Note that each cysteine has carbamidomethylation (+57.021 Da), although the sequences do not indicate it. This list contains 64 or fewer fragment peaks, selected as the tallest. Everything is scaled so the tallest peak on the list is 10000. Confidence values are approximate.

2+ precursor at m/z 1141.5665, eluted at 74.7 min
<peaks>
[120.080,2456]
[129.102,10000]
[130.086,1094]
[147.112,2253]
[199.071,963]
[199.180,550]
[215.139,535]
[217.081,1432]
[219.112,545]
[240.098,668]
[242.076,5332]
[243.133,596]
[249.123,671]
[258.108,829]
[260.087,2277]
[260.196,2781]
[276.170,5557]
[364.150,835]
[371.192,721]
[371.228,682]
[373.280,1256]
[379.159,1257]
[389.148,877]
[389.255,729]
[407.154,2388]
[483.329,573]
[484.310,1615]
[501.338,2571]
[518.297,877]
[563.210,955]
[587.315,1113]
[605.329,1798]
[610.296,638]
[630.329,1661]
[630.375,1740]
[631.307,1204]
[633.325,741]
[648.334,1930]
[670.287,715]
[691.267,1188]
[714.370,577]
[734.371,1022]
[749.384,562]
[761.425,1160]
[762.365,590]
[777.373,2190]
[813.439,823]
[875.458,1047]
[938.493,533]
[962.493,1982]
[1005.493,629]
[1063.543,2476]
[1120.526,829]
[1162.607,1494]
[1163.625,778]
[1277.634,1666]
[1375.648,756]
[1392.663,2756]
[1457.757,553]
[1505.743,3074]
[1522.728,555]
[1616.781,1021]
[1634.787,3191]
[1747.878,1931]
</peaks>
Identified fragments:
y1	147.112
y2	260.196
y3	373.280
y4	501.338
y5	630.375
y6	761.425
y7	875.458
y8	962.493
y9	1063.543
y10	1162.607
y11	1277.634
y12	1392.663
y13	1505.743
y14	1634.787
y15	1747.878
y16++	938.493
b2	260.087
b3	407.154
b5	648.334
b6	777.373
b8	1005.493
b10++	610.296
y1-H2O	129.102
y1-NH3	130.086
y4-H2O	483.329
y4-NH3	484.310
y12-NH3	1375.648
y14-H2O	1616.781
b2-H2O	242.076
b3-H2O	389.148
b5-H2O	630.329
b5-NH3	631.307
a3	379.159
a6	749.384
internal LE-CO	215.139
internal EQ-H2O	240.098
internal LE	243.133
internal EQ	258.108
internal FK	276.170
internal EQI	371.192
internal KLE	371.228
internal FKL	389.255
internal EFKL	518.297
imm(F)	120.080
Call: (carb)-SEFKLELDDVTSNMEQIIK, 0.99
Chemical formula: C98H160N24O36S
Explained intensity: 83%
Bond coverage: 17 of 18
Precursor neutral mass: 2281.118 Da
Order taken from the database: S1-E2

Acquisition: Sample origin: Homo sapiens. Sample conditions: clinical group: histologically normal; time: fetal; material: heart; extract: basic reversed-phase peptide fractionation; method: basic reversed-phase fractionation, LTQ Orbitrap Elite; fraction: 10. Peptides were generated by digestion with trypsin. Acquired with HCD fragmentation.